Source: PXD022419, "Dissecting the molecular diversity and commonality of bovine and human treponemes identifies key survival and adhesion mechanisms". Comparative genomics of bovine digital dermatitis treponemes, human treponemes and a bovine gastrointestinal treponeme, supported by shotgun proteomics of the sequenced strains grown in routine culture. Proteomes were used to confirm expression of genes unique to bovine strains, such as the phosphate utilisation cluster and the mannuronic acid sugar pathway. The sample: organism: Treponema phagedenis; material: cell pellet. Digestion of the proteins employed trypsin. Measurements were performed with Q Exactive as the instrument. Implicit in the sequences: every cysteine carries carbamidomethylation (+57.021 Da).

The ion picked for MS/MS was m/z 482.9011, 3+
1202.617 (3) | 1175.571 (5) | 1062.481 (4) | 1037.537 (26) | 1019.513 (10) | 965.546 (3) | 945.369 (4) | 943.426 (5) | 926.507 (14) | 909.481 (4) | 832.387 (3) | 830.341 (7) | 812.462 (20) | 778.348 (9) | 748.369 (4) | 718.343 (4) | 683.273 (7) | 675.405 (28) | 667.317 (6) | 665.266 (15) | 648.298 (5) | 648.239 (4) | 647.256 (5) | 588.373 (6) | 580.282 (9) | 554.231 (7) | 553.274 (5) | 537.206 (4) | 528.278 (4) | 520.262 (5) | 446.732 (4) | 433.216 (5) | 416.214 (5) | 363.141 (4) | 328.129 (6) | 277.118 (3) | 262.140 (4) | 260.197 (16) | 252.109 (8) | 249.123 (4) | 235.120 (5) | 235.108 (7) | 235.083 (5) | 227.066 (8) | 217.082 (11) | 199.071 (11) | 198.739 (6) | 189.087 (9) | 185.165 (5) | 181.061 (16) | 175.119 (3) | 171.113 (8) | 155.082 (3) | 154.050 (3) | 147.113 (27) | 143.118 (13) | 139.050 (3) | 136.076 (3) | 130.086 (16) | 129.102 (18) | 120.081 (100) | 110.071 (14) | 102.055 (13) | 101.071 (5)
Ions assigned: y_1 = 147.11, y_2 = 260.20, y_5 = 588.37, y_6 = 675.41, y_7 = 812.46, y_8 = 926.51, y_9²⁺ = 528.28, y_10 = 1202.62, y_1-H2O = 129.10, y_1-NH3 = 130.09, y_8-NH3 = 909.48, y_9-H2O = 1037.54, b_2-H2O = 227.07, a_1 = 102.06, a_2 = 217.08, internal FE-CO = 249.12, internal NH = 252.11, internal FE = 277.12, internal SSQI = 416.21, immonium Q = 101.07, immonium H = 110.07, immonium F = 120.08
Leading candidate: EDFENHSSQIIK
How sure: confident
Modified residues: none
Calculated mass: 1445.6787 Da
Error: +1.9 ppm
Cleavages seen: 8 of 11
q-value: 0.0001
From protein: Cyclic nucleotide-binding domain protein (FUT82_04460, A0A0B7GSZ0)
Order not fixed by the main ion series: E1-D2, S8-I10